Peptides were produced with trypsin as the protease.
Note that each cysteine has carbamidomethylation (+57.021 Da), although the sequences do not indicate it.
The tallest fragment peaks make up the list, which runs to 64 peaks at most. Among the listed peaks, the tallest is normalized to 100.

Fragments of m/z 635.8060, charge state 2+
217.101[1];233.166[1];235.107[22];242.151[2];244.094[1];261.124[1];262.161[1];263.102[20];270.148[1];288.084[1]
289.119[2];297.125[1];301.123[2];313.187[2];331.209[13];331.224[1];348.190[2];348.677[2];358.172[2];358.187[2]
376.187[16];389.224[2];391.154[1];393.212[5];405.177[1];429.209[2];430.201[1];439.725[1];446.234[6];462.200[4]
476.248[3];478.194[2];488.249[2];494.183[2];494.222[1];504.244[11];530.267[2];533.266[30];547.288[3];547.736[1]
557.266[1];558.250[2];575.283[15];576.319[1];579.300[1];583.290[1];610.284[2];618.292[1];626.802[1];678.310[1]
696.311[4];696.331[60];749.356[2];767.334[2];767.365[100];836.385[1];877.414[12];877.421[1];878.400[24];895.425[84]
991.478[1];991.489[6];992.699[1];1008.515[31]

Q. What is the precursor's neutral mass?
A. Neutral mass = 2 × (m/z − 1.00728) = 1269.597 Da.

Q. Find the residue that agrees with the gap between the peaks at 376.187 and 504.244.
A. Spacing 128.057 -> glutamine (Q), residue mass 128.059.

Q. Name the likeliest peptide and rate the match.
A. DFIQAYSDGVR
Posterior probability: 99%

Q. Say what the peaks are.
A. 235.11 [a2]; 242.15 [int IQ]; 263.10 [b2]; 313.19 [int IQA]; 331.21 [y3]; 348.19 [a3]; 358.17 [b3-H2O]; 376.19 [b3]; 429.21 [y4-NH3]; 446.23 [y4]; 476.25 [a4]; 504.24 [b4]; 533.27 [y5]; 547.29 [a5]; 557.27 [b5-H2O]; 558.25 [b5-NH3]; 575.28 [b5]; 626.80 [precursor-H2O²⁺]; 678.31 [y6-H2O]; 696.33 [y6]; 749.36 [y7-H2O]; 767.37 [y7]; 877.41 [y8-H2O]; 878.40 [y8-NH3]; 895.43 [y8]; 991.49 [y9-NH3]; 1008.52 [y9]

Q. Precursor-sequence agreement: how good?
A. theoretical_mz=635.8068; error=-1.2 ppm.